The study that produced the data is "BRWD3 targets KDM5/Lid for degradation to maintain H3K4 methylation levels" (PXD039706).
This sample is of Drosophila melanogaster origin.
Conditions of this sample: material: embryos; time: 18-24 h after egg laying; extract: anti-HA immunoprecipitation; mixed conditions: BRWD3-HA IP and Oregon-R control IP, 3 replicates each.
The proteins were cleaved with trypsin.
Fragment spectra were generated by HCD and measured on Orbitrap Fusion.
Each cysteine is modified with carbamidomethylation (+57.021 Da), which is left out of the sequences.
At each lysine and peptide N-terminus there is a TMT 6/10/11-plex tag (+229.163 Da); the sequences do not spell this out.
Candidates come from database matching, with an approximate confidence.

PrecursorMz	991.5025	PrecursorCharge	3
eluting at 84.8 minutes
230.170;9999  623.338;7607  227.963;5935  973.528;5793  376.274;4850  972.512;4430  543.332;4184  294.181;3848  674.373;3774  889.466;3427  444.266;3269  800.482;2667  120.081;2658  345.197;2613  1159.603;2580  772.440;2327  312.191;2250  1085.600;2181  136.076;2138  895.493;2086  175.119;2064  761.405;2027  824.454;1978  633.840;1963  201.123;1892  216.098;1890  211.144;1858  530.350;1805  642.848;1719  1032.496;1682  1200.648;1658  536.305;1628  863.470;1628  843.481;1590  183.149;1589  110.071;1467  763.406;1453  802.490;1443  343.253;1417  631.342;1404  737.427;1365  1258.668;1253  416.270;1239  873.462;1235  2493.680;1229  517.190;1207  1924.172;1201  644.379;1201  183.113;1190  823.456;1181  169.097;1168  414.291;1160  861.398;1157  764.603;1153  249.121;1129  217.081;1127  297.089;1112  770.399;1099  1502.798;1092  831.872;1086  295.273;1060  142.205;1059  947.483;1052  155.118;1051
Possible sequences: {"LATEQAELNNTDADIIAVDDEVVER": 0.90}
Modified residues: only the fixed ones | Formula: C122[13C]4H207N32[15N]O49 | Calculated monoisotopic mass: 2971.4825 Da | Explained intensity: 21% | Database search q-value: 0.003 | Source protein: Apoptosis inhibitor 5 homolog (cass, Q9V431) | Protein's organism: Drosophila melanogaster | Measured neutral mass: 2971.486 Da | Order not fixed by the main ion series: T3-E4, N9-V18, E21-E24
Matched peaks: 175.119 [y1] | 631.342 [y5] | 861.398 [y7] | 343.253 [b1] | 414.291 [b2] | 644.379 [b4] | 772.440 [b5] | 843.481 [b6] | 972.512 [b7] | 1085.600 [b8] | 230.170 [intact tag]